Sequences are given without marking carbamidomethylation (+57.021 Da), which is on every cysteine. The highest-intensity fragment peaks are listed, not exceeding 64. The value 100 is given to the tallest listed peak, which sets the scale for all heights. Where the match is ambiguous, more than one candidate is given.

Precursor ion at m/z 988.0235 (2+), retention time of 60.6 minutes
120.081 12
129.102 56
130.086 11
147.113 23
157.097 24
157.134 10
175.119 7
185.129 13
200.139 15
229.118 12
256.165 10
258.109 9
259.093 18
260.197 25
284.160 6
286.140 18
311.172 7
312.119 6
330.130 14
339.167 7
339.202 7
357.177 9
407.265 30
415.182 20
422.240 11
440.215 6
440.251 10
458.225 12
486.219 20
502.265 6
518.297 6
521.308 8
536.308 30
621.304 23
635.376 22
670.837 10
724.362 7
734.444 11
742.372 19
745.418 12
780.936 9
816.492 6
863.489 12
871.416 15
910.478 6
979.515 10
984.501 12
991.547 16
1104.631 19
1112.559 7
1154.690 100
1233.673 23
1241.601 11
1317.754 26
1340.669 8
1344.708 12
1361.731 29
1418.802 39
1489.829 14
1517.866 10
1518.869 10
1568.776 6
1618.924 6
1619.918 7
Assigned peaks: 120.081 is imm F, 129.102 is a2, 130.086 is y1-NH3, 147.113 is y1, 157.097 is b2, 200.139 is internal AK, 229.118 is internal VE, 258.109 is internal QE, 259.093 is internal EE, 260.197 is y2, 286.140 is b3, 312.119 is internal EEA-H2O, 330.130 is internal EEA, 339.167 is internal QEV-H2O, 357.177 is internal QEV, 407.265 is y3, 415.182 is b4, 458.225 is a5, 486.219 is b5, 518.297 is y4-H2O, 536.308 is y4, 621.304 is b11 2+, 635.376 is y5, 670.837 is b12 2+, 724.362 is b7-H2O, 734.444 is y6, 742.372 is b7, 745.418 is y12 2+, 780.936 is y13 2+, 863.489 is y7, 871.416 is b8, 979.515 is prec-NH3 2+, 984.501 is b9, 991.547 is y8, 1104.631 is y9, 1112.559 is b10, 1233.673 is y10, 1241.601 is b11, 1340.669 is b12, 1344.708 is y11-NH3, 1361.731 is y11, 1489.829 is y12, 1568.776 is b14
Possible identities: {"GVEEAKQELQEVVEFLK": 0.99}
Formula: C88H143N21O30; Calculated mass: 1974.0310 Da; Mass error: +0.7 ppm; Cleavages seen: 15 of 16; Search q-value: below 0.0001; Species: Homo sapiens; Precursor neutral mass: 1974.032 Da
Probable second peptide in the scan: AIATTVTYPLQTVQSILR, 2+, precursor 988.06. Ions: 175.119 is y1, 185.129 is b2, 256.165 is b3, 816.492 is y7, 1154.690 is y10, 1317.754 is y11, 1418.802 is y12, 1517.866 is y13, 1618.924 is y14

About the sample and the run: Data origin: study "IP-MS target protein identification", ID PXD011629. The proteins had been digested by trypsin. The technique used to fragment the peptides was HCD.